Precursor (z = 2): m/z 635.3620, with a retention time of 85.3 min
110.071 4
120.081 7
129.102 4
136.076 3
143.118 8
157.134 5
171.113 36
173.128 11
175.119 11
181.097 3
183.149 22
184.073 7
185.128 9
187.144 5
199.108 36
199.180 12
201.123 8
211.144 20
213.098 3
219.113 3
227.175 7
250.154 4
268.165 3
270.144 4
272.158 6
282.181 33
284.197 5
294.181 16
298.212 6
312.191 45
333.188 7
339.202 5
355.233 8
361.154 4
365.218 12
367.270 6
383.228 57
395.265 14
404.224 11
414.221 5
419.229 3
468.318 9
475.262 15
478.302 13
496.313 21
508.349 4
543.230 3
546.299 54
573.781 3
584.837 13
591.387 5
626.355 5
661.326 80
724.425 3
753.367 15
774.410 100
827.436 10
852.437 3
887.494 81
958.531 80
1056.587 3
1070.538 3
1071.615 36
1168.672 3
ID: TPLALLDAAASAR
P(correct): 0.99
Mods: none
Calculated mass: 1268.7089 Da
Mass error: +0.5 ppm
Intensity explained: 86%
Backbone bonds with an ion: 11 of 12
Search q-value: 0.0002
From protein: Phosphoribosylformylglycinamidine synthase (A0A0F7SFA4)
Organism: Phaffia rhodozyma
Order not shown by the fragments: S11-A12
Ion assignments: internal LA-CO (157.13), a2 (171.11), y1 (175.12), b2-H2O (181.10), internal PL-CO (183.15), internal LA (185.13), b2 (199.11), internal LL-CO (199.18), internal PL (211.14), internal LL (227.18), internal PLA (282.18), a3 (284.20), b3-H2O (294.18), internal LAL (298.21), b3 (312.19), y3 (333.19), a4 (355.23), b4-H2O (365.22), b4 (383.23), internal PLAL (395.27), y4 (404.22), a5 (468.32), y5 (475.26), b5-H2O (478.30), b5 (496.31), internal PLALL (508.35), y6 (546.30), y12²⁺ (584.84), b6-H2O (591.39), prec-H2O²⁺ (626.36), y7 (661.33), b7 (724.43), y8 (774.41), y9 (887.49), y10 (958.53), y11 (1071.62), y12 (1168.67)

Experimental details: Derived from Phaffia rhodozyma. Sample conditions: strain: CBS 6938; genotype: wild type; material: cells; time: 12 h culture; extract: K-ε-GG ubiquitin remnant peptide enrichment. Digest: trypsin. Instrument and fragmentation method: Q Exactive HF-X, HCD.